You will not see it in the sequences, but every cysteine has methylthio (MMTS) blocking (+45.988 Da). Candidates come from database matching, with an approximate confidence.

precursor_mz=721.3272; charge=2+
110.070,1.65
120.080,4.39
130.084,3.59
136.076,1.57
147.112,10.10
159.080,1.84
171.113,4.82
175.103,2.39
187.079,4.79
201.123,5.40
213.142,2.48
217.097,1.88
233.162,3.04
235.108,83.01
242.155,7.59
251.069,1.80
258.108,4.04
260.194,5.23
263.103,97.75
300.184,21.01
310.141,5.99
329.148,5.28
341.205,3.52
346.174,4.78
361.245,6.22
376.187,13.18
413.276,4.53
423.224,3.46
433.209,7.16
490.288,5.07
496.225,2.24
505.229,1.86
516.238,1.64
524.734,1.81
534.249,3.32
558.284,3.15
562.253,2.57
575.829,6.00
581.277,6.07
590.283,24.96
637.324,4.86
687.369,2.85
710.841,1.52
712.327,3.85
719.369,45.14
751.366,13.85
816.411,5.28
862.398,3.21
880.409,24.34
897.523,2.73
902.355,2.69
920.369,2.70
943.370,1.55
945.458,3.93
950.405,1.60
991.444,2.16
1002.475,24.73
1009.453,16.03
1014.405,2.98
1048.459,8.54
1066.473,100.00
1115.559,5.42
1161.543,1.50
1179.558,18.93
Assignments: y1 (147.112); y2 (260.194); y3 (361.245); y4 (490.288); y5 (637.324); y6 (751.366); y7 (880.409); y8 (1009.453); y8²⁺ (505.229); y9 (1066.473); y10 (1179.558); y10²⁺ (590.283); b2 (263.103); b3 (376.187); b4 (433.209); b5 (562.253); y1-NH3 (130.084); y6-CH4SO (687.369); y7-CH4SO (816.411); y7-H2O (862.398); y8-CH4SO (945.458); y8-H2O (991.444); y8-H2O²⁺ (496.225); y9-CH4SO (1002.475); y9-H2O (1048.459); y9-H2O²⁺ (524.734); y10-CH4SO (1115.559); y10-H2O (1161.543); y10-CH4SO²⁺ (558.284); y10-H2O²⁺ (581.277); a2 (235.108); p-H2O²⁺ (712.327); int(LG) (171.113); immonium F (120.080)
Ranking:
* DFLGEENM(ox)ETIK, probability 99%
Calculated mass: 1440.6443 Da
Mass error: -3.1 ppm
Taxon: Heligmosomoides polygyrus
Precursor neutral mass: 1440.640 Da

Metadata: The origin of the sample is Heligmosomoides polygyrus bakeri. Sample conditions: material: excretory-secretory products; time: L4 stage (6 days post infection). Digested with trypsin. The measurements were made on LTQ Orbitrap Elite.